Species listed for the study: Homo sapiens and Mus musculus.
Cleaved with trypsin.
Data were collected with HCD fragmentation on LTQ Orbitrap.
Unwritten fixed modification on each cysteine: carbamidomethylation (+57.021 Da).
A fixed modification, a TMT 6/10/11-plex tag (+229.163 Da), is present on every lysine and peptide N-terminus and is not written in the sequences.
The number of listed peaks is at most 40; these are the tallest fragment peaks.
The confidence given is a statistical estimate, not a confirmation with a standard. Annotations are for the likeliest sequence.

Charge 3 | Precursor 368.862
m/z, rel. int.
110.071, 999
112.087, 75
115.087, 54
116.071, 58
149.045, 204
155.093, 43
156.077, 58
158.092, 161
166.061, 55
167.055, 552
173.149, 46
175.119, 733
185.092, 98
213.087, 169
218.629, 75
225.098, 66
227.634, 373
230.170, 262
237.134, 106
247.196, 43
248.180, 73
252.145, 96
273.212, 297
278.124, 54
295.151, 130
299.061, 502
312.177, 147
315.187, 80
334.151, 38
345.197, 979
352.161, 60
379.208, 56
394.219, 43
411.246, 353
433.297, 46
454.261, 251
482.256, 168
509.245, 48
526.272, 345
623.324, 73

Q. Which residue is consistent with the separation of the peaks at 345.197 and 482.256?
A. Difference 137.059, in line with histidine (H) (residue mass 137.059).

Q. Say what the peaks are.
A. imm H 110.071, imm R-NH3 112.087, y1-NH3 158.092, y1 175.119, internal PD-CO 185.092, internal PD 213.087, whole tag 230.170, internal VH 237.134, y2-NH3 295.151, y2 312.177, b1 345.197, internal DVH 352.161, y3-NH3 394.219, y3 411.246, a2 454.261, b2 482.256, y4-NH3 509.245, y4 526.272, y5 623.324

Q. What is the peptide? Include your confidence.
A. DHPDVHR
P(correct): 0.99
Next best: n/a

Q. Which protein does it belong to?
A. DNA excision repair protein ERCC-8 (ERCC8, Q13216, Homo sapiens), residues 93 to 99.

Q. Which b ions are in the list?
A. b1 and b2.

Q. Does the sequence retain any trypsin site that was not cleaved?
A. None present.

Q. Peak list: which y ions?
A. y1, y2, y3, y4 and y5.